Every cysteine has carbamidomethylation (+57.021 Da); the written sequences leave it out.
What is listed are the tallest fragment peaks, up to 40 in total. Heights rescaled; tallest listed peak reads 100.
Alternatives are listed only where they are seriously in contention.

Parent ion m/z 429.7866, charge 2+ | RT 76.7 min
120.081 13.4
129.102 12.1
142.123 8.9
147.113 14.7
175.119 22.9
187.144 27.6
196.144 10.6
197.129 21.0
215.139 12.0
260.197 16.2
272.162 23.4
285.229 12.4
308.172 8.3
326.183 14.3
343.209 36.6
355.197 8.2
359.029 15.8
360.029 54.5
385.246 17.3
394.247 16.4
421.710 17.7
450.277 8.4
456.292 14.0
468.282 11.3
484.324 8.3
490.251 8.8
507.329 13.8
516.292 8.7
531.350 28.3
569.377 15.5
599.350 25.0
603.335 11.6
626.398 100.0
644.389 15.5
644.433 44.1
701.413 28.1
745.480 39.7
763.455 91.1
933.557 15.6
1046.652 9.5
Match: LTISALIK
Estimated confidence: high, 99%
Modifications: none | Theoretical neutral mass: 857.5586 Da | Precursor mass error: +0.0 ppm | Cleavages seen: 5 of 7 | Order not fixed by the main ion series: S4-L6
Peak labels: y1-H2O 129.10, y1 147.11, a2 187.14, b2-H2O 197.13, b2 215.14, y2 260.20, internal ISA 272.16, internal ISAL 385.25, b5-H2O 468.28, y5 531.35, y6 644.43, y7 745.48
Probably co-isolated: QLLGIHGLIPAR, charge 3, m/z 429.93; its peaks: y1 175.12, y3 343.21, y4 456.29, y5 569.38, y6 626.40, y7 763.46, y9 933.56, y10 1046.65

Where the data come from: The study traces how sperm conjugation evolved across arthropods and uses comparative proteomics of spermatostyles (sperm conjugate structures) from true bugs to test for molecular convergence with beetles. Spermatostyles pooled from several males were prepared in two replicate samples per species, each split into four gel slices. Experimental condition: organism: Cuerna striata; material: spermatostyles (pooled from several males); extract: SDS-PAGE gel slice, in-gel tryptic digest; fraction: gel slice 2. Proteins were cut into peptides with trypsin. The measurements were made on Orbitrap Fusion Lumos.